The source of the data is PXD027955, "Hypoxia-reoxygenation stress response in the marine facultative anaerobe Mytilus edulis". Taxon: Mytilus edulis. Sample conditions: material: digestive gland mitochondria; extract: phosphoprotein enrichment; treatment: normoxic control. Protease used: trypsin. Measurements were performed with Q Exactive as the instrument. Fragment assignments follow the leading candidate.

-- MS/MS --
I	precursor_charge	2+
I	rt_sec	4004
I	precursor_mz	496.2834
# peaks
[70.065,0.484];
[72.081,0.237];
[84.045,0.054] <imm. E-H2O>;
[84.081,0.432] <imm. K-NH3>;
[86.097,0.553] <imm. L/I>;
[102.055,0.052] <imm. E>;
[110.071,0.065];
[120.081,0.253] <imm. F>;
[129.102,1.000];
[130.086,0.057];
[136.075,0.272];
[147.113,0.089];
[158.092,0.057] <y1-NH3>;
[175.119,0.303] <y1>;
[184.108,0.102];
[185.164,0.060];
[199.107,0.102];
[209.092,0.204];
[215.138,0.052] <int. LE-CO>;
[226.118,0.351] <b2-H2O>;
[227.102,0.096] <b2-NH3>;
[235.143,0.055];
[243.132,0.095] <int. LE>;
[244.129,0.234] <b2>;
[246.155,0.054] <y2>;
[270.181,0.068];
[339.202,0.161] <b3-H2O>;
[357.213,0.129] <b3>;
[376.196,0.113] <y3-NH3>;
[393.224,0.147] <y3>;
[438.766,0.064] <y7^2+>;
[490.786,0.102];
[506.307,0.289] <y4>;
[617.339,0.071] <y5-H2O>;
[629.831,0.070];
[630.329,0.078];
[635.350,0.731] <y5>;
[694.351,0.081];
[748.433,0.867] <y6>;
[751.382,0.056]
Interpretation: DKLEIFAR (0.99)
PTMs: none; Chemical formula: C45H74N12O13; Calculated monoisotopic mass: 990.5498 Da; Error: +2.4 ppm; Matched intensity: 62%; Bonds covered: 7 of 7